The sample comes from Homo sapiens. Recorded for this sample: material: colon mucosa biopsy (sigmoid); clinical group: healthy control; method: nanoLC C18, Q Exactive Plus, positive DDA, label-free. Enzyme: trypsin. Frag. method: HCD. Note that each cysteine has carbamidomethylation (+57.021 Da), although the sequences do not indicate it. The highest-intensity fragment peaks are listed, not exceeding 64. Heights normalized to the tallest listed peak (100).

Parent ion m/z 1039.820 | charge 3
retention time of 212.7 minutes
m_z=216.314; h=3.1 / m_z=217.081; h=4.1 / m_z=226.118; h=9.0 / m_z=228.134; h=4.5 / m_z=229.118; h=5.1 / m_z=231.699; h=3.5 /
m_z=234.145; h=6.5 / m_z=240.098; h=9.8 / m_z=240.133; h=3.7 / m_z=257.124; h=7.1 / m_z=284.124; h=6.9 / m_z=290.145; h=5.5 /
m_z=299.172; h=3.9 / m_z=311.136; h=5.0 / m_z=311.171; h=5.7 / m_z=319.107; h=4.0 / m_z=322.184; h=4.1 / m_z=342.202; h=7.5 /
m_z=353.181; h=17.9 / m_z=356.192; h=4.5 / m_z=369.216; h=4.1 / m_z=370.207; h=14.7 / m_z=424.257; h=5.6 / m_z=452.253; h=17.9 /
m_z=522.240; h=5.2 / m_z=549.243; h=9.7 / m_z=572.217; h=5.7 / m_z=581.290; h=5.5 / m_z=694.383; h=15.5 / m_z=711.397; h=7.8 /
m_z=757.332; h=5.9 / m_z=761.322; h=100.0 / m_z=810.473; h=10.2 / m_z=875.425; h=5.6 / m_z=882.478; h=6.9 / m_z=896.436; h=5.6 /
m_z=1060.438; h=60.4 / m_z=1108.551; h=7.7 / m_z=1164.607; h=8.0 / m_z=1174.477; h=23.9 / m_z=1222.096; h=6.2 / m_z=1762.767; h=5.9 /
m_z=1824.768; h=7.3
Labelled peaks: 290.15: y2+ +DR | 549.24: y4+ +CV | 761.32: y6+ +PD | 1060.44: y9+ +PSD | 1174.48: y10+ +N | 257.12: b2+ +QQ | 370.21: b3+ +L | 711.40: b6+ +VEL | 810.47: b7+ +V | 240.10: b2-NH3+ | 353.18: b3-NH3+ | 452.25: b4-NH3+ | 581.29: b5-NH3+ | 229.12: internal-VE | 342.20: internal-LVE
Candidate peptides:
  QQLVELVAEQADLEQTFNPSDPDCVDR via the M+1 peak [0.75]
  QQLVELVAEQADLEQ[Deamidated]TFNPSDPDCVDR [0.05]
  QQLVELVAEQ[Deamidated]ADLEQTFNPSDPDCVDR [0.05]
Source protein: Apoptosis inhibitor 5 (API5, Q9BZZ5); Position in protein: 211-237; Precursor neutral mass: 3116.438 Da (M+1 peak)